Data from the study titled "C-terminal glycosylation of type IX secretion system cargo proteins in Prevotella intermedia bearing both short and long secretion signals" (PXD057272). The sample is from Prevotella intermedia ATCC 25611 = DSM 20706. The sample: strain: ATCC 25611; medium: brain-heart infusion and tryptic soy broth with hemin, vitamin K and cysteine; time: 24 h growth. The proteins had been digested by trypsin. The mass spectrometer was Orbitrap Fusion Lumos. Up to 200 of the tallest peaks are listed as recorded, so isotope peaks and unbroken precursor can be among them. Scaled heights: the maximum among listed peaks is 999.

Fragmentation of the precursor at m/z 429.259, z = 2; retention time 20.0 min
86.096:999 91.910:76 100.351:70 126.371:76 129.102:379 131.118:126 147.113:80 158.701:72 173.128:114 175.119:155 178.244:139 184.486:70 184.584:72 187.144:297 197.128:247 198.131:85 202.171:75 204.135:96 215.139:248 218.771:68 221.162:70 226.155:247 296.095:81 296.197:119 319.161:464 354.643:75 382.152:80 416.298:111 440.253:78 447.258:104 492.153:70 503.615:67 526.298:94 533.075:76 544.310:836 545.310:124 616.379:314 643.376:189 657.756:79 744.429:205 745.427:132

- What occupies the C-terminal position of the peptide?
  Lysine [K].

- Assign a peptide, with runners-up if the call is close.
  ITVPKN[+0.9840]GK (98%)

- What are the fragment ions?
  86.096 is L/I immonium, 129.102 is y1-18, 147.113 is y1, 187.144 is a2, 197.128 is b2-18, 198.131 is b2-18+i, 204.135 is y2, 215.139 is b2, 226.155 is PK internal, 296.197 is b3-18, 319.161 is y3, 440.253 is VPKN[+0.9840] internal, 447.258 is y4, 544.310 is y5, 545.310 is y5+i, 643.376 is y6, 744.429 is y7, 745.427 is y7+i

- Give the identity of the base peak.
  The peak at m/z 86.096 is assigned to L/I immonium, which represents the immonium ion of leucine or isoleucine.

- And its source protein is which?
  Uncharacterized protein (CTI16_00210, A0AAJ3V9A7), residues 927 to 934; number of other genes with the same peptide: 12.